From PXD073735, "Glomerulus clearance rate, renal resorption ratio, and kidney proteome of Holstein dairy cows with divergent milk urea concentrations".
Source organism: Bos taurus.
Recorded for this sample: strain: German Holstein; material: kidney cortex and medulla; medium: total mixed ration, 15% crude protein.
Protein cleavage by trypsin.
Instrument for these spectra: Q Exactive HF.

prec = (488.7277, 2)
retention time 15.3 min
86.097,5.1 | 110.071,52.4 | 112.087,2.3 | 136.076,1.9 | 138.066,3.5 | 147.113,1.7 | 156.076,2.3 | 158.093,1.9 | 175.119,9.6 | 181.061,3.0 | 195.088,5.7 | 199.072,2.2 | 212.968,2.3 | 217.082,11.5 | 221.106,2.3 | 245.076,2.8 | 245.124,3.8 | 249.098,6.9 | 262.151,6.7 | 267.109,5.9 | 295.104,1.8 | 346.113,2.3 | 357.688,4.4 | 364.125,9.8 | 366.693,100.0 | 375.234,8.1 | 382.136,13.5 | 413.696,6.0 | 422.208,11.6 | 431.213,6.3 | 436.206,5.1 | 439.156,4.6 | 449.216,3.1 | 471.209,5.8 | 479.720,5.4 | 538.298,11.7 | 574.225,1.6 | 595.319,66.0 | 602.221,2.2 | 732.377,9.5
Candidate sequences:
- DEHGYISR	0.99
Formula: C41H61N13O15
Calculated monoisotopic mass: 975.4410 Da
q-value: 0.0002
Taxon: Bos taurus
Measured neutral mass: 975.441 Da
Specificity: one end was not made by the enzyme
Order not fixed by the main ion series: none
Peak annotations:
86.097,5.1 (L/I immonium) | 110.071,52.4 (H immonium) | 112.087,2.3 (R-NH3 immonium) | 136.076,1.9 (Y immonium) | 138.066,3.5 (?) | 147.113,1.7 (?) | 156.076,2.3 (?) | 158.093,1.9 (y1-NH3) | 175.119,9.6 (y1) | 181.061,3.0 (?) | 195.088,5.7 (internal HG) | 199.072,2.2 (?) | 212.968,2.3 (?) | 217.082,11.5 (a2) | 221.106,2.3 (?) | 245.076,2.8 (b2) | 245.124,3.8 (y2-NH3) | 249.098,6.9 (internal EH-H2O) | 262.151,6.7 (y2) | 267.109,5.9 (internal EH) | 295.104,1.8 (?) | 346.113,2.3 (?) | 357.688,4.4 (y6-H2O 2+) | 364.125,9.8 (b3-H2O) | 366.693,100.0 (y6 2+) | 375.234,8.1 (y3) | 382.136,13.5 (b3) | 413.696,6.0 (?) | 422.208,11.6 (y7-H2O 2+) | 431.213,6.3 (y7 2+) | 436.206,5.1 (?) | 439.156,4.6 (b4) | 449.216,3.1 (?) | 471.209,5.8 (?) | 479.720,5.4 (parent-H2O 2+) | 538.298,11.7 (y4) | 574.225,1.6 (a5) | 595.319,66.0 (y5) | 602.221,2.2 (b5) | 732.377,9.5 (y6)